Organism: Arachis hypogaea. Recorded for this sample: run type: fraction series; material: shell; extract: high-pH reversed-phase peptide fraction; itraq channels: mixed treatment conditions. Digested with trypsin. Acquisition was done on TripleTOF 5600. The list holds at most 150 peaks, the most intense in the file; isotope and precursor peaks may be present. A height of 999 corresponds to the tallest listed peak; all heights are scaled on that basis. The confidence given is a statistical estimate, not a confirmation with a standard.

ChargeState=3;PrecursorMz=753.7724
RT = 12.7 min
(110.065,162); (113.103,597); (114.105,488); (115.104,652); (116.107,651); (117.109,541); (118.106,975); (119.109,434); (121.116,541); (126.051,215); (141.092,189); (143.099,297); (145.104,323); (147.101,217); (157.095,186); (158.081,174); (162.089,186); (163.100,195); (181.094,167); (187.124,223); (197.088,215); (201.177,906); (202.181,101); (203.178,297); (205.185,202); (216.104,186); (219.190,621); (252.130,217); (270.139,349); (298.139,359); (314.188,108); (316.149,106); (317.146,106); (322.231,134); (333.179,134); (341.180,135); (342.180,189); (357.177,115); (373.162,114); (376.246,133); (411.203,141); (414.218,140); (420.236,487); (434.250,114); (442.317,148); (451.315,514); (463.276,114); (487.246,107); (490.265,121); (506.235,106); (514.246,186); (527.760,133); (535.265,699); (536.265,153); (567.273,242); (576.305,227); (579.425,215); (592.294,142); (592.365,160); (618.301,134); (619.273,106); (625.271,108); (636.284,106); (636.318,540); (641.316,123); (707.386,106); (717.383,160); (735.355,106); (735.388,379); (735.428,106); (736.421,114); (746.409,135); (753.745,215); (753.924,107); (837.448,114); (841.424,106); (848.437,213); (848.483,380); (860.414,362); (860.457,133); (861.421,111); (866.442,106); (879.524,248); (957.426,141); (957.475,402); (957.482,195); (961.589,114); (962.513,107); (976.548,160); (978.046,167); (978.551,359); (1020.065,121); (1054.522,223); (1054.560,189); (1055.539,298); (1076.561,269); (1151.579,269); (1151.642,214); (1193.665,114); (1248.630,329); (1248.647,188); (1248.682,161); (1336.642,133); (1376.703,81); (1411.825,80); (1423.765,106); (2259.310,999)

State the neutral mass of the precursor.
2258.295 Da [(m/z − 1.00728) × 3].

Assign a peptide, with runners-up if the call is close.
[iTRAQ8plex]-DDTVILDGAGDK[iTRAQ8plex]K[iTRAQ8plex]
Certainty: 0.99
Alternatives: none

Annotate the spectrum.
reporter ion (113.103) | reporter ion (114.105) | reporter ion (115.104) | reporter ion (116.107) | reporter ion (117.109) | reporter ion (118.106) | reporter ion (119.109) | reporter ion (121.116) | b1 (420.236) | y2²⁺ (442.317) | y1 (451.315) | b2 (535.265) | b2 M+1 (536.265) | y6²⁺ (592.365) | b3-H2O (618.301) | b3 (636.318) | a4 (707.386) | b4-H2O (717.383) | b4 (735.388) | b5 (848.483) | b7 (1076.561) | b11 (1376.703) | y8 (1411.825)

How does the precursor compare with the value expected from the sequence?
Computed m/z 753.7701, giving +3.0 ppm error.